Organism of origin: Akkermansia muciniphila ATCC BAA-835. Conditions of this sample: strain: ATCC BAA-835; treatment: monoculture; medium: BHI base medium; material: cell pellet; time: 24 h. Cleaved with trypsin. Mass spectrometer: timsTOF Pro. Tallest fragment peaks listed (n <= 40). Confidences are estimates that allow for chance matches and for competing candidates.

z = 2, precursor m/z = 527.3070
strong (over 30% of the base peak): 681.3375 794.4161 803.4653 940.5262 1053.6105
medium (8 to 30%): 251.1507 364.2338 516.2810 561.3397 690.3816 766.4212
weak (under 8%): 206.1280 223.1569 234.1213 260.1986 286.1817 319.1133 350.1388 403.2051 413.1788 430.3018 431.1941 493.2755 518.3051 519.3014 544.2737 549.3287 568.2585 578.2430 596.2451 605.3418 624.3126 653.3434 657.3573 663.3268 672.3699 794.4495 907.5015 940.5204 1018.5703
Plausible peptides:
- LHLEMGLIK (confidence 99%)
Modified residues: none
Elemental formula: C48H84N12O12S
Theoretical neutral mass: 1052.6052 Da
Precursor mass error: -5.5 ppm
Share of listed intensity explained: 85%
Cleavages seen: 8 of 8
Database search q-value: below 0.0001
Source protein: DNA polymerase III subunit gamma/tau (dnaX, B2URG8)
Location: 348-356
Protein's organism: Akkermansia muciniphila
Order not fixed by the main ion series: none
Peaks accounted for: 1053.61 [prec] | 940.53 [y8] | 803.47 [y7] | 681.34 [b6] | 794.42 [b7] | 251.15 [b2] | 690.38 [y6] | 766.42 [a7] | 561.34 [y5] | 364.23 [b3] | 624.31 [b5] | 260.20 [y2] | 493.28 [b4] | 518.31 [prec-H2O++] | 430.30 [y4] | 663.33 [b6-H2O] | 672.37 [y6-H2O] | 223.16 [a2] | 653.34 [a6] | 431.19 [int. LEMG] | 907.50 [b8]